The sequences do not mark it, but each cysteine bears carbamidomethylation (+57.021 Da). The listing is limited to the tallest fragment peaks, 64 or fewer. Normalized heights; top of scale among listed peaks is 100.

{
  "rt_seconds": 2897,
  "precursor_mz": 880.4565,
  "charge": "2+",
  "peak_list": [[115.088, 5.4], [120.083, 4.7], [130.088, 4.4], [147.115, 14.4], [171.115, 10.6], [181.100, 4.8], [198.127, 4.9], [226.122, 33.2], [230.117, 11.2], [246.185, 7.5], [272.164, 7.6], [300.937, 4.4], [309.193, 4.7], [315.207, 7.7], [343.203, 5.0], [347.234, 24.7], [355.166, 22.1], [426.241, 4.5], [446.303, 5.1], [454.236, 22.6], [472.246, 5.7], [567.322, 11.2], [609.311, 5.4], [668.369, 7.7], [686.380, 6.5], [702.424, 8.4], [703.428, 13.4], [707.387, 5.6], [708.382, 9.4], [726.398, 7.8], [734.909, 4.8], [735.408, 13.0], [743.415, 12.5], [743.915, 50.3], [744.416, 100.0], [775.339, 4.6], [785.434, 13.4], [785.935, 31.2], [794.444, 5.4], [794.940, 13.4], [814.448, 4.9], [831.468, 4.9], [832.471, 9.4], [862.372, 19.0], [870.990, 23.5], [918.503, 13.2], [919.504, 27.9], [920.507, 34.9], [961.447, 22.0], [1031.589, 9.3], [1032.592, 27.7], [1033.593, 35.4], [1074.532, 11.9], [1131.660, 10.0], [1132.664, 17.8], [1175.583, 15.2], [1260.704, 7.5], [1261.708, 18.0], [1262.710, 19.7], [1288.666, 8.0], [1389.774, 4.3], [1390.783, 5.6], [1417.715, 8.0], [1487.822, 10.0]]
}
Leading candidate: TAGIELTIVSNNNEER (confident)
Calculated mass: 1758.8748 Da; Share of listed intensity explained: 18%; Order not fixed by the main ion series: T1-G3, N11-R16
Peak labels:
* 230.117 = b3
* 315.207 = a4
* 343.203 = b4
* 454.236 = b5-H2O
* 472.246 = b5
* 567.322 = b6-H2O
* 668.369 = b7-H2O
* 686.380 = b7
* 775.339 = y6
* 862.372 = y7
* 961.447 = y8
* 1074.532 = y9
* 1175.583 = y10
* 1288.666 = y11
* 1417.715 = y12

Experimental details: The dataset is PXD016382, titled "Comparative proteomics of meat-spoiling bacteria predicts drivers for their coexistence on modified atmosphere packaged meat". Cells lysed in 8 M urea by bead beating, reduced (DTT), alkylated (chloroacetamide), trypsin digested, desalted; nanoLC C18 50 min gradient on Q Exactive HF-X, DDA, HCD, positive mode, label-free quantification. Recorded for this sample: material: bacterial cells; medium: meat simulation medium; time: exponential growth phase. The proteins were cleaved with trypsin. Precursors were fragmented using HCD; instrument: Q Exactive HF-X.